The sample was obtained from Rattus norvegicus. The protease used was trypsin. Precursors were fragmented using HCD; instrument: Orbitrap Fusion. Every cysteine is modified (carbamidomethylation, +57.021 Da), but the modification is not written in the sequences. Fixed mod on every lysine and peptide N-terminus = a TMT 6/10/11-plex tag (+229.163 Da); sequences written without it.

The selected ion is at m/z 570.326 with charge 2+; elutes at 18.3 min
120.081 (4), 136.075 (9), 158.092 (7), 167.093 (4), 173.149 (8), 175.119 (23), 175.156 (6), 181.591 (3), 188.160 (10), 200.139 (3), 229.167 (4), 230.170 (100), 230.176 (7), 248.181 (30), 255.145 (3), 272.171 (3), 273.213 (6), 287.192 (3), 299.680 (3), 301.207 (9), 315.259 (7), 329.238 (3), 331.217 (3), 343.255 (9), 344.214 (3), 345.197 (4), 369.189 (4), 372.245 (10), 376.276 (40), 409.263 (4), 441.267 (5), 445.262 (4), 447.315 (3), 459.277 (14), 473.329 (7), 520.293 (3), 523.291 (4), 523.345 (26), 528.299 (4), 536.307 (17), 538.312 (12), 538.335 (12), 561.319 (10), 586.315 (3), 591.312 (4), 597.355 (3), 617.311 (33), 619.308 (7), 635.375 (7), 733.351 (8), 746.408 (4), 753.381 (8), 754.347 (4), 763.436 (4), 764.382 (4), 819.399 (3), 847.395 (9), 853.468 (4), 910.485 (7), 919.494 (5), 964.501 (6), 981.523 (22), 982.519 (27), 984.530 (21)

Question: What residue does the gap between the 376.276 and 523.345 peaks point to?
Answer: It works out to 147.069, which fits phenylalanine (F) (residue mass 147.068).

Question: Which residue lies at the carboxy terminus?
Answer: Lysine, symbol K.

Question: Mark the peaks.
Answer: 376.28 (y1 +K) | 523.35 (y2 +F) | 853.47 (y6) | 287.19 (b1 +G) | 344.21 (b2 +G) | 445.26 (b3 +T) | 617.31 (b5 +GD) | 764.38 (b6 +F) | 561.32 (parent-H2O²⁺) | 120.08 (immonium F) | 230.17 (tag ion)

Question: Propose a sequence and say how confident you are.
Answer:
1. GGTGDFK 0.95

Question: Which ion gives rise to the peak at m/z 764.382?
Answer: The m/z 764.382 peak is b6, meaning the first 6 residues (GGTGDF), charge 1+.

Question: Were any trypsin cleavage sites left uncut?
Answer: There are none.